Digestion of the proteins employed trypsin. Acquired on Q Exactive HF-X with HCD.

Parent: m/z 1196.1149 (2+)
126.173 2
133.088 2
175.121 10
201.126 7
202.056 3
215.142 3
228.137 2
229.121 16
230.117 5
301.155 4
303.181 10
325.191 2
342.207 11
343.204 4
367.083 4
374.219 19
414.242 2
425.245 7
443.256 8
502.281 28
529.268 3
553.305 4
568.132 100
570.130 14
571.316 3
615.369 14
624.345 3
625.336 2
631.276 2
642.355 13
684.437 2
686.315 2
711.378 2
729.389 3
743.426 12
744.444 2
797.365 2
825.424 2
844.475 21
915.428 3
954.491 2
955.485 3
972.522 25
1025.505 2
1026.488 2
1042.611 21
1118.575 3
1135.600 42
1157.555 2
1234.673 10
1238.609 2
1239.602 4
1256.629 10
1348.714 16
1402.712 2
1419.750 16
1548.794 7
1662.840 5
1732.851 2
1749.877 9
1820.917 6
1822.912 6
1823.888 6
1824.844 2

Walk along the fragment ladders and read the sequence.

The 2+ precursor at m/z 1196.1149 corresponds to a neutral mass of 2390.215 Da.

y ions read from the C-terminal end; the starting point is water plus a proton (19.018):
y1 175.121: +156.103 = R
y2 303.181: +128.060 = Q
y3 374.219: +71.038 = A
y4 502.281: +128.062 = Q
y5 615.369: +113.088 = L/I
y6 743.426: +128.057 = Q
y7 844.475: +101.049 = T
y9 1135.600: +291.125 = a gap consistent with Q + Y
y10 1234.673: +99.073 = V
y11 1348.714: +114.041 = N
y12 1419.750: +71.036 = A
y13 1548.794: +129.044 = E
y14 1662.840: +114.046 = N
y15 1749.877: +87.037 = S
y16 1820.917: +71.040 = A
Gap between the last y ion and the whole peptide (MH+): 570.31 = a gap, left open

The b-ion series, read from the N-terminus, with a start of 1.007 (one proton):
b2 229.121: +228.114 = a gap consistent with D + L/I, or E + V
b3 342.207: +113.086 = L/I
b4 443.256: +101.049 = T
b5 571.316: +128.060 = Q
b6 642.355: +71.039 = A
b7 729.389: +87.034 = S
b ion 1157.555: +428.166 = a gap, left open
b ion 1256.629: +99.074 = V

Reading, N- to C-terminus: [228.114 Da]LTQASNEANV[291.125 Da]TQLQAQR (unresolved stretches are given as masses). Any L could be I.

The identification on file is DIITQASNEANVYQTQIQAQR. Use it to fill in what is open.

228.114: DI, 228.111 by calculation
291.125: YQ, 291.122 by calculation
Its calculated mass is 2390.183 Da, and the precursor gives 2390.215.

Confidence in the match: 0.99
Peaks accounted for: y_1+ = 175.12 | y_2+ = 303.18 | y_3+ = 374.22 | y_4+ = 502.28 | y_5+ = 615.37 | y_6+ = 743.43 | y_7+ = 844.48 | y_9+ = 1135.60 | y_10+ = 1234.67 | y_11+ = 1348.71 | y_12+ = 1419.75 | y_13+ = 1548.79 | y_14+ = 1662.84 | y_15+ = 1749.88 | y_16+ = 1820.92 | b_2+ = 229.12 | b_3+ = 342.21 | b_4+ = 443.26 | b_5+ = 571.32 | b_6+ = 642.36 | b_7+ = 729.39 | b_11+ = 1157.56 | b_12+ = 1256.63 | y_9-NH3+ = 1118.58 | y_15-NH3+ = 1732.85 | b_4-H2O+ = 425.25 | b_5-H2O+ = 553.31 | b_6-H2O+ = 624.35 | b_7-H2O+ = 711.38 | b_8-H2O+ = 825.42 | b_10-NH3+ = 1026.49 | b_12-H2O+ = 1238.61 | b_12-NH3+ = 1239.60 | a_2+ = 201.13 | IT internal = 215.14 | TQ internal = 230.12 | TQA internal = 301.16 | ITQ-H2O internal = 325.19 | ITQ internal = 343.20 | ITQA internal = 414.24